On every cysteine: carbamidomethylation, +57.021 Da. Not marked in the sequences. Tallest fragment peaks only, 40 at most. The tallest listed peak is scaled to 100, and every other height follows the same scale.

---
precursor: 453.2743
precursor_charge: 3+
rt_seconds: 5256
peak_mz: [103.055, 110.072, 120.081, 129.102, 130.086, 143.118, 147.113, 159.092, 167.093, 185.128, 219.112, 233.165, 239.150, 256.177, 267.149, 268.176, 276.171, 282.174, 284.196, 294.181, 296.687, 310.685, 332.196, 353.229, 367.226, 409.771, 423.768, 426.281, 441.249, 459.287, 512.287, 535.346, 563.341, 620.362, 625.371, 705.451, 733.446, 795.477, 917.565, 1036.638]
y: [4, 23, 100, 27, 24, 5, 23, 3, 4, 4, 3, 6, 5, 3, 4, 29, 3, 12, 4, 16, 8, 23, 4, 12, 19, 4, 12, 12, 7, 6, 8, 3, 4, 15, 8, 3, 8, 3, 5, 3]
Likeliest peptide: VRLGHGLLAFFK
Match confidence: almost certain
Modified residues: none | Elemental formula: C66H104N18O13 | Intensity explained: 83% | Bond coverage: 9 of 11 | Measured neutral mass: 1356.801 Da | Residues whose order the peaks leave open: V1-R2, L3-G4
Annotated peaks: 147.113 -> y1+, 294.181 -> y2+, 441.249 -> y3+, 512.287 -> y4+, 625.371 -> y5+, 795.477 -> y7+, 256.177 -> b2+, 426.281 -> b4+, 563.341 -> b5+, 282.174 -> b5++, 620.362 -> b6+, 310.685 -> b6++, 733.446 -> b7+, 367.226 -> b7++, 423.768 -> b8++, 917.565 -> b9+, 459.287 -> b9++, 129.102 -> y1-H2O+, 130.086 -> y1-NH3+, 276.171 -> y2-H2O+, 239.150 -> b2-NH3+, 120.081 -> b2-NH3++, 535.346 -> a5+, 705.451 -> a7+, 185.128 -> internal-LA, 219.112 -> internal-AF, 284.196 -> internal-GLL, 332.196 -> internal-LAF, 110.072 -> H immonium

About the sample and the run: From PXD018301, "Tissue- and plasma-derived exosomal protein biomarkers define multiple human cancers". Species in the dataset: Homo sapiens and Mus musculus. The proteins had been digested by trypsin. Dissociation method: HCD.